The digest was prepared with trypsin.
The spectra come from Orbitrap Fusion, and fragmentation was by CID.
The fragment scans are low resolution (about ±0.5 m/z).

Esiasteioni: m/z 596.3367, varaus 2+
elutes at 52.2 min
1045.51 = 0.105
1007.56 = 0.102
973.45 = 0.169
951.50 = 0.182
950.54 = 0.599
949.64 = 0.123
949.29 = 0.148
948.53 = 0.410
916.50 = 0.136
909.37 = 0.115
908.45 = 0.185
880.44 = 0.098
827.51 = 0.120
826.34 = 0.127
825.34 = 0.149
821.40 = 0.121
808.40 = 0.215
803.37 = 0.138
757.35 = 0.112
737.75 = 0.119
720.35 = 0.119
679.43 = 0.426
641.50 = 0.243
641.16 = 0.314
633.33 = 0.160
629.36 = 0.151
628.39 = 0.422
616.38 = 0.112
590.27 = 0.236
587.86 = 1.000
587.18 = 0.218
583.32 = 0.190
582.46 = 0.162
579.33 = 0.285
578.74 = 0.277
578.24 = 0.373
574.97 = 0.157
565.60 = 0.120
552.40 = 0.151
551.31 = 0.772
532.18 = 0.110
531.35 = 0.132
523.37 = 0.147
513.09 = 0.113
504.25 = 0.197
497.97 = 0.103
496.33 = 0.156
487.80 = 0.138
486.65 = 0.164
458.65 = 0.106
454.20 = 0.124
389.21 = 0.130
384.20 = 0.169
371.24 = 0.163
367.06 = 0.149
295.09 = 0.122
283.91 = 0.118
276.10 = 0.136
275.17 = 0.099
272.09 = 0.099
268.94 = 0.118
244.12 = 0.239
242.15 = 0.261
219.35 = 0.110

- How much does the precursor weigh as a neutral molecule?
  (m/z − 1.00728) × 2 = 1190.659 Da.

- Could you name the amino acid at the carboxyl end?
  Residue: lysine (K).

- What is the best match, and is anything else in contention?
  LQAAEGAPPLPK
Estimated confidence: 99%

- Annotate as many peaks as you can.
  244.12 = y2, 454.20 = y4, 551.31 = y5, 679.43 = y7, 808.40 = y8, 950.54 = y10, 242.15 = b2, 384.20 = b4, 948.53 = b10, 1045.51 = b11, 295.09 = b3-H2O, 496.33 = b5-NH3, 720.35 = b8-H2O, 552.40 = y5 13C, 951.50 = y10 13C

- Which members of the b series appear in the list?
  b2, b4, b10 and b11.

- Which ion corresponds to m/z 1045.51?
  At m/z 1045.51: b11, corresponding to the first 11 residues (LQAAEGAPPLP), charge 1+.

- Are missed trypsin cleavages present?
  None.